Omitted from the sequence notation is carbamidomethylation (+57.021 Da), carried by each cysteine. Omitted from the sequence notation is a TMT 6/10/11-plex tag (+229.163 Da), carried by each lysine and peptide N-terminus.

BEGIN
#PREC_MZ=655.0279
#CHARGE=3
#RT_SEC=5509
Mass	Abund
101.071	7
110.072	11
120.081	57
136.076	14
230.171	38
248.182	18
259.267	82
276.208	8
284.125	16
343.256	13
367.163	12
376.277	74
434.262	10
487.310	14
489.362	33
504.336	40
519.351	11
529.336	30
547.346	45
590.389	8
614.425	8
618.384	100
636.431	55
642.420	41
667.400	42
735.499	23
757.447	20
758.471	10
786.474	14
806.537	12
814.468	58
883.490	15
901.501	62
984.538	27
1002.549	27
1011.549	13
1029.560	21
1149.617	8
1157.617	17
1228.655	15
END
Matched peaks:
b(4) 618.384
y(1) 376.277
b(7) 901.501
y(4) 814.468
immonium F 120.081
b(3) 547.346
y(3) 667.400
y(2) 504.336
intact tag 230.171
b(3)-H2O 529.336
b(8)-H2O 984.538
b(8) 1002.549
int(PAD) 284.125
b(7)-H2O 883.490
immonium Y 136.076
y(2)-NH3 487.310
b(6) 786.474
a(3) 519.351
b(2) 434.262
a(4) 590.389
b(9) 1149.617
immonium Q 101.071
Best candidate: FGLAPADTFFYQK
Match confidence: confident, 99%
Chemical formula: C90[13C]8H141N17[15N]2O23
Bonds covered: 10 of 12
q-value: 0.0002
Protein match: protein-glutamate O-methyltransferase (cheR, A3F3H3)
Taxon: Bacillus subtilis
Stretches of unproven order: F1-G2, P5-A6
Probably mixed in: LWIDGSQQAVFLK (3+, m/z 655.05): y(2) 489.362, y(3) 636.431, b(3) 642.420, y(4) 735.499, b(4) 757.447, y(5) 806.537, b(7) 1029.560, b(8) 1157.617, b(9) 1228.655

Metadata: Source species: Bacillus subtilis PY79. The sample was digested using trypsin. The spectra were recorded on Orbitrap Fusion.